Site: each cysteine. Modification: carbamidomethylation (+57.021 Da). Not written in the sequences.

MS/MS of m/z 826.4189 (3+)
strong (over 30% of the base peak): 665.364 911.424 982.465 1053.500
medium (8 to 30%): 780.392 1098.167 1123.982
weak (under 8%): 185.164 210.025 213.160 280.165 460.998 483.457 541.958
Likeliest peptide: VIVSEVDPICALQAAMDGYQVAK [fairly confident]
Theoretical neutral mass: 2476.2342 Da | Error: +0.3 ppm | Bonds covered: 6 of 22 | Neutral mass: 2476.235 Da
Fragment assignments: 982.47 -> y9, 911.42 -> y8, 1053.50 -> y10, 665.36 -> y6, 780.39 -> y7, 185.16 -> a2, 213.16 -> b2

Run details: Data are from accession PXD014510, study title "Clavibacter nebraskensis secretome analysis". Material from Clavibacter nebraskensis NCPPB 2581 was analysed. Conditions of this sample: material: bacterial secretome; strain: DOAB232 (weakly aggressive); medium: tomato xylem sap (non-host). The digestion used trypsin. Spectra from Q Exactive.